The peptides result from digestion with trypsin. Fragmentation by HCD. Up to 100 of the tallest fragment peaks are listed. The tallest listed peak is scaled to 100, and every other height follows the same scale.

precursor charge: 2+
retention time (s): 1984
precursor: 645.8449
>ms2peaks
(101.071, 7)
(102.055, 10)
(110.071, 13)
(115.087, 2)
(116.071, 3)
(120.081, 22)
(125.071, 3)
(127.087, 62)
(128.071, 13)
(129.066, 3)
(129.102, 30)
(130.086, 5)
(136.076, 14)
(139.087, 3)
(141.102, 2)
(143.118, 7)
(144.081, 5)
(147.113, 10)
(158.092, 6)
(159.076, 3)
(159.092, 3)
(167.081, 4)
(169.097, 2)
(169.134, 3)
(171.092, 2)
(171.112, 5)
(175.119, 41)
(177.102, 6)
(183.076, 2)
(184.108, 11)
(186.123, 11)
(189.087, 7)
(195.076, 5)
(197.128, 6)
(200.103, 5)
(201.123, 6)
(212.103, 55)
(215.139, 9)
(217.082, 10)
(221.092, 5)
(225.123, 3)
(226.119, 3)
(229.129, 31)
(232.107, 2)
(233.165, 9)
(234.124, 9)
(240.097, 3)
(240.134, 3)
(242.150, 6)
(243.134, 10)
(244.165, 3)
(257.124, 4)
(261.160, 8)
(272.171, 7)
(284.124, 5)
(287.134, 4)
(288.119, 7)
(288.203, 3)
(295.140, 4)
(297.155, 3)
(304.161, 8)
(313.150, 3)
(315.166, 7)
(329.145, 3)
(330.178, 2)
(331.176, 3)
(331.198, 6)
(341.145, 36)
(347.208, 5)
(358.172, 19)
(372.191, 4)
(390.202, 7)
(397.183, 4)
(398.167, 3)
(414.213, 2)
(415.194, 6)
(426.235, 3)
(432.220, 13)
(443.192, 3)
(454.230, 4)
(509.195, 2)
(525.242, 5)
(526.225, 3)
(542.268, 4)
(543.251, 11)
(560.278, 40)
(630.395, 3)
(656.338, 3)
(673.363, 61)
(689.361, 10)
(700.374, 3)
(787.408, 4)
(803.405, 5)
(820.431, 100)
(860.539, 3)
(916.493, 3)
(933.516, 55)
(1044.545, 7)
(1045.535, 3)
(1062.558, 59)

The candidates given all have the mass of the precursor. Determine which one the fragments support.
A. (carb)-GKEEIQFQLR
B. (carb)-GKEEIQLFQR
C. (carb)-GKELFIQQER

Candidate C, (carb)-GKELFIQQER.

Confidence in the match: firm
What each peak is: {"Q immonium": 101.071, "E immonium": 102.055, "F immonium": 120.081, "y1-NH3": 158.092, "y1": 175.119, "b2-NH3": 212.103, "EL-CO internal": 215.139, "EL-H2O internal": 225.123, "b2": 229.129, "LF-CO internal": 233.165, "IQ internal": 242.150, "EL internal": 243.134, "QQ internal": 257.124, "LF internal": 261.160, "y2-NH3": 287.134, "y2": 304.161, "a3": 330.178, "b3-NH3": 341.145, "b3": 358.172, "ELF-H2O internal": 372.191, "ELF internal": 390.202, "y3-H2O": 414.213, "y3-NH3": 415.194, "y3": 432.220, "b4-NH3": 454.230, "y4-H2O": 542.268, "y4-NH3": 543.251, "y4": 560.278, "y5-NH3": 656.338, "y5": 673.363, "y6-NH3": 803.405, "y6": 820.431, "y7-NH3": 916.493, "y7": 933.516, "y8-H2O": 1044.545, "y8-NH3": 1045.535, "y8": 1062.558}